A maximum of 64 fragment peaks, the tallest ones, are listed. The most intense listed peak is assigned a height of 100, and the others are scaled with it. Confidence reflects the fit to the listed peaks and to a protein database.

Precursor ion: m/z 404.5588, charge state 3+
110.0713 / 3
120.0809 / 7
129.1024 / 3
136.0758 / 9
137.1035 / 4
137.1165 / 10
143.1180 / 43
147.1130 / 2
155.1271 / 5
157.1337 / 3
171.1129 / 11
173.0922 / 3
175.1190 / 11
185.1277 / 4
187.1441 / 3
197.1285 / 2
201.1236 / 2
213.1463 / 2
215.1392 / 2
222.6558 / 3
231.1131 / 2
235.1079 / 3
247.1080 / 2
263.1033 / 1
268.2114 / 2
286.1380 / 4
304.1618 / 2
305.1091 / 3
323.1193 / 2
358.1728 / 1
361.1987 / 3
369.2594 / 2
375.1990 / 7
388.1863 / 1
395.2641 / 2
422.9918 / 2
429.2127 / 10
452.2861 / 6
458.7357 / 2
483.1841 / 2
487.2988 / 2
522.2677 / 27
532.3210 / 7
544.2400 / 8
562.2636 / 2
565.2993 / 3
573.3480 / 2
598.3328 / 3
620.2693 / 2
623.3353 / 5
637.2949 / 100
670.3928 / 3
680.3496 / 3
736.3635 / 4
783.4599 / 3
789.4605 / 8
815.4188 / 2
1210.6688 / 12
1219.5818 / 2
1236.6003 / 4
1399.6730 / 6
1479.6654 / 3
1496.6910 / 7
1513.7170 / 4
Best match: R(+10.01)FDDK(+8.01)YTLK(+8.01) 0.85
Formula: C36[13C]18H84N6[15N]8O16; Calculated monoisotopic mass: 1210.6556 Da; Mass error: -0.9 ppm; Bonds covered: 6 of 8; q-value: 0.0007; Organism: Homo sapiens; Precursor neutral mass: 1210.655 Da; Stretches of unproven order: R1-D3
Marked peaks: imm(F) (120.0809); imm(Y) (136.0758); y1-H2O (137.1165); y1 (155.1271); y2 (268.2114); y3 (369.2594); b3 (429.2127); y4 (532.3210); b4 (544.2400); b5 (680.3496); y6 (783.4599)

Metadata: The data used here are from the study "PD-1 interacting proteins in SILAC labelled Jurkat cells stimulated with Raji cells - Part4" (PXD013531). The sample is from Homo sapiens. Proteolysis: trypsin. Note that the instrument was Orbitrap Fusion Lumos. Processing: isotope clusters collapsed and converted to charge 1; other peaks left as measured.